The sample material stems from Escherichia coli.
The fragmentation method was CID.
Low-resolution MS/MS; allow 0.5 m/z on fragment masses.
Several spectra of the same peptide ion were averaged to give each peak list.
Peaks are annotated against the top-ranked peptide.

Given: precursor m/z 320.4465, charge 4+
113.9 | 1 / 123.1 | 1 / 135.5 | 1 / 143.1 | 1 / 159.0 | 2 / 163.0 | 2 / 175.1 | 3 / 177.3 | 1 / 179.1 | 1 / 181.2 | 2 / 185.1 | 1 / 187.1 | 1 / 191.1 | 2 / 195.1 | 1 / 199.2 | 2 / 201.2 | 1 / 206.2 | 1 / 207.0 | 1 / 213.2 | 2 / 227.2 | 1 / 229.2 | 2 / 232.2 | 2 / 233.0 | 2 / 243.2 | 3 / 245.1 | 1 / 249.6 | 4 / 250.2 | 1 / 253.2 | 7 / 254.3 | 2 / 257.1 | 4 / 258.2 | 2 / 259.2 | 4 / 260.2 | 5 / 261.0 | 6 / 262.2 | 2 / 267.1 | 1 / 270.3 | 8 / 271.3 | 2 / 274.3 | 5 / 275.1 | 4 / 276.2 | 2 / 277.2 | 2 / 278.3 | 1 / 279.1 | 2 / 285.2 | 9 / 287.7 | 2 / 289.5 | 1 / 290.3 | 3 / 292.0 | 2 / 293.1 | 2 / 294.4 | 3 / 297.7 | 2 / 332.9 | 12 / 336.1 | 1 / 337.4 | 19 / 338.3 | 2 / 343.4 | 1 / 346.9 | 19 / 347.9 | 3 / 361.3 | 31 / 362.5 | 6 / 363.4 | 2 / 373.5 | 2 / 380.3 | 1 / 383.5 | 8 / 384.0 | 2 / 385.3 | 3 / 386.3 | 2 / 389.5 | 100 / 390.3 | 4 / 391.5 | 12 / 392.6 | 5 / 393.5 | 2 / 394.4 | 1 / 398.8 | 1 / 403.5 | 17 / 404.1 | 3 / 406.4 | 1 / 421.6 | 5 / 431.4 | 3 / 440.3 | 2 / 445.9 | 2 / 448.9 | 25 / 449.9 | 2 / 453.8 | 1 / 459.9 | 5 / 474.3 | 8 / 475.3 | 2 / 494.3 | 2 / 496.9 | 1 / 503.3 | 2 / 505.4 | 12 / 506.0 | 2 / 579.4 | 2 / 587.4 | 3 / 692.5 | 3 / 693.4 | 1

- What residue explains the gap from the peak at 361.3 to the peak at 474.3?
  The gap amounts to 113.0; the matching residue is leucine or isoleucine (L/I) at residue mass 113.1.

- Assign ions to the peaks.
  b2+ = 270.3 | y2+ = 274.3 | y5-H2O++ = 285.2 | y5++ = 294.4 | y9+++ = 337.4 | b6++ = 346.9 | y3+ = 361.3 | b3+ or y10-H2O+++ = 383.5 | y10+++ = 389.5 | y7++ = 391.5 | b7++ = 403.5 | y8++ = 448.9 | b8++ = 459.9 | y4+ = 474.3 | y4+ M+1 = 475.3 | y9++ = 505.4 | y5+ = 587.4 | b6+ = 692.5 | b6+ M+1 = 693.4

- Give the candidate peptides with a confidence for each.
  1) IRIDGHLISVR | 0.99

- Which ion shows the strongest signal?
  m/z 389.5 is labelled y10+++, which refers to the last 10 residues (RIDGHLISVR), charge 3+.

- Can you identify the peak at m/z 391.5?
  At m/z 391.5 the ion is y7++, which denotes the last 7 residues (GHLISVR), charge 2+.